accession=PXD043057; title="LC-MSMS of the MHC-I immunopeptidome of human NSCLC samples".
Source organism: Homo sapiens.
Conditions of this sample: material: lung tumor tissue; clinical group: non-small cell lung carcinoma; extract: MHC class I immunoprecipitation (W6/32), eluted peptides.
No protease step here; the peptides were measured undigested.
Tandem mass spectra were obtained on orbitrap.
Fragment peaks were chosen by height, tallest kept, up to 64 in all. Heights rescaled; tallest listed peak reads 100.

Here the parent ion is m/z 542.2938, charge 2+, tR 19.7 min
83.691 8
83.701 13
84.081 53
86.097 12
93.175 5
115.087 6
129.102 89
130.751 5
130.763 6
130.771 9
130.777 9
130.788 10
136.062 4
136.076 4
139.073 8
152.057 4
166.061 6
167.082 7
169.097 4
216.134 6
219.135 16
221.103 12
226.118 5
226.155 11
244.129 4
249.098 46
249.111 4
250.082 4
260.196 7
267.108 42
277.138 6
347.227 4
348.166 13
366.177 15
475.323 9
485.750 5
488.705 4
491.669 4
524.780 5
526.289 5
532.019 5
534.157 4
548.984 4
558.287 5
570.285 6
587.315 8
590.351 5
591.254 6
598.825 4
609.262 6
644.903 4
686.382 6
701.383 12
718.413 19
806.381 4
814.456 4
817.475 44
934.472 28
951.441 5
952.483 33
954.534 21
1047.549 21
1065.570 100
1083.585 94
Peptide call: EHVQDKSKL (confident, 99%)
Calculated monoisotopic mass: 1082.5720 Da | Precursor mass error: +0.9 ppm | Intensity explained: 40% | Cleavages seen: 8 of 8 | Taxon: Homo sapiens | Observed mass: 1082.573 Da | Residues whose order the peaks leave open: none
Peak labels:
83.691 8 unknown
83.701 13 unknown
84.081 53 Imm-K-NH3
86.097 12 Imm-L/I
93.175 5 unknown
115.087 6 unknown
129.102 89 unknown
130.751 5 unknown
130.763 6 unknown
130.771 9 unknown
130.777 9 unknown
130.788 10 unknown
136.062 4 unknown
136.076 4 unknown
139.073 8 unknown
152.057 4 unknown
166.061 6 unknown
167.082 7 unknown
169.097 4 unknown
216.134 6 unknown
219.135 16 unknown
221.103 12 unknown
226.118 5 unknown
226.155 11 unknown
244.129 4 unknown
249.098 46 b2-H2O
249.111 4 unknown
250.082 4 unknown
260.196 7 y2
267.108 42 b2
277.138 6 unknown
347.227 4 y3
348.166 13 b3-H2O
366.177 15 b3
475.323 9 y4
485.750 5 unknown
488.705 4 unknown
491.669 4 unknown
524.780 5 unknown
526.289 5 unknown
532.019 5 unknown
534.157 4 unknown
548.984 4 unknown
558.287 5 unknown
570.285 6 unknown
587.315 8 unknown
590.351 5 y5
591.254 6 b5-H2O
598.825 4 unknown
609.262 6 b5
644.903 4 unknown
686.382 6 unknown
701.383 12 y6-NH3
718.413 19 y6
806.381 4 b7-H2O
814.456 4 unknown
817.475 44 y7
934.472 28 b8-H2O
951.441 5 unknown
952.483 33 b8
954.534 21 y8
1047.549 21 unknown
1065.570 100 unknown
1083.585 94 unknown